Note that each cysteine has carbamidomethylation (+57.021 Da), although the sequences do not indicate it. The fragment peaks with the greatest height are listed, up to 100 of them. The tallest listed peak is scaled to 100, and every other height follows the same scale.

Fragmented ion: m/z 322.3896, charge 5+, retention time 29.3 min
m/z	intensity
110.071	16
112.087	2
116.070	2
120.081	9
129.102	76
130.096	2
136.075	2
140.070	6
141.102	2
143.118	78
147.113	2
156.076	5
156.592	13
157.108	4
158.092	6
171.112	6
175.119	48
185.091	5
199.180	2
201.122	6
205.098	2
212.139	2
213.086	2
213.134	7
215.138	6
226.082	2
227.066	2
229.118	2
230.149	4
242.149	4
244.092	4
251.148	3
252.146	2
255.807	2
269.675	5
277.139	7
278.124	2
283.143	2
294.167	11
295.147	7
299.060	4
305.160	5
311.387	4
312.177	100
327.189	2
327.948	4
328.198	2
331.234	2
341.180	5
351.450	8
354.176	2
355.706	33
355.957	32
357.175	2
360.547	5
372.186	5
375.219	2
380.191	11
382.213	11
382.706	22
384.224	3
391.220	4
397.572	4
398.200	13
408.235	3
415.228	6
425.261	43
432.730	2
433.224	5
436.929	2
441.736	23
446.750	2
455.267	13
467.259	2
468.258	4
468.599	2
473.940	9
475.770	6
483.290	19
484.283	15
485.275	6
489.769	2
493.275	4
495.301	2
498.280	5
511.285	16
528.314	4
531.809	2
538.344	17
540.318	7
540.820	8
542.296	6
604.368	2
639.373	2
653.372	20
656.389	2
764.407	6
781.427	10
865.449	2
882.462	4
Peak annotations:
y1 +R: 175.119
y2 +H: 312.177
y2++: 156.592
y3 +I: 425.261
y3++: 213.134
y4 +L: 538.344
y4++: 269.675
y5 +D: 653.372
y5++: 327.189
y6 +Q: 781.427
y6++: 391.220
y7++ +K: 455.267
y9++ +GI: 540.318
y9+++: 360.547
y10++ +K: 604.368
y11+++ +T: 436.929
b2 +GL: 171.112
y1-H2O: 157.108
y1-NH3: 158.092
y2-H2O: 294.167
y2-NH3: 295.147
y3-NH3: 408.235
y6-NH3: 764.407
y6-H2O++: 382.213
y6-NH3++: 382.706
y7-NH3++: 446.750
y9-NH3++: 531.809
b5-H2O: 511.285
a2: 143.118
int(DL-CO): 201.122
int(TK-H2O): 212.139
int(DL): 229.118
int(TK): 230.149
int(QD): 244.092
int(IH): 251.148
int(QDL): 357.175
int(KQD): 372.186
H immonium: 110.071
R-NH3 immonium: 112.087
y9++ iso1: 540.820
ID: GLETKGIKQDLIHR
Probability: 0.99
Mods: none
Molecular formula: C70H122N22O21
Precursor mass error: -2.4 ppm
Matched intensity: 56%
Source protein: SAP domain-containing ribonucleoprotein (SARNP, P82979)
Observed mass: 1606.912 Da
Residues whose order the peaks leave open: G1-L2, G6-I7

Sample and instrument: Source species: Homo sapiens. Protein cleavage by trypsin. Fragmentation type: HCD.